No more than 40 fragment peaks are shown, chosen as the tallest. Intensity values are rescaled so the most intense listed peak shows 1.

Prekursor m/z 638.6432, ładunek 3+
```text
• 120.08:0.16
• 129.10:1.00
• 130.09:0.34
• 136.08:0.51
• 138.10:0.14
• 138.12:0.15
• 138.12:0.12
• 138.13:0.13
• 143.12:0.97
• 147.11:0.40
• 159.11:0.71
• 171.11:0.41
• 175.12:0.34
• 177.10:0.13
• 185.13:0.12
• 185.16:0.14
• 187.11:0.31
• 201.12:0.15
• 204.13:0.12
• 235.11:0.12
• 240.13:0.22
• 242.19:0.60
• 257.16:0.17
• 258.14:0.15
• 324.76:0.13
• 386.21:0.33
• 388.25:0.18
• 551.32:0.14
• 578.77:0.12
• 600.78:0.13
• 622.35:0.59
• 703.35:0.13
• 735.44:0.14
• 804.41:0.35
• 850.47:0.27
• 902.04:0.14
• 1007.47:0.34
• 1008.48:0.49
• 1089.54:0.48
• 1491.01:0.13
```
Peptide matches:
1) VAEKDYDENDLAYLQK, highly likely, 90%
Monoisotopic mass: 1912.9054 Da | Intensity explained: 45% | Bond coverage: 7 of 15 | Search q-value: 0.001
Interpreted peaks:
| m/z | ion |
|---|---|
| 147.11 | y1 |
| 388.25 | y3 |
| 551.32 | y4 |
| 622.35 | y5 |
| 735.44 | y6 |
| 850.47 | y7 |
| 171.11 | b2 |
| 129.10 | y1-H2O |
| 130.09 | y1-NH3 |
| 257.16 | y2-H2O |
| 258.14 | y2-NH3 |
| 143.12 | a2 |
| 136.08 | immonium Y |

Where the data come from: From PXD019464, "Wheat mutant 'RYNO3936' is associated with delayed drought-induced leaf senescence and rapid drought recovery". The analysed material came from Triticum aestivum. The peptides come from proteins digested with trypsin. Acquired on Orbitrap Fusion.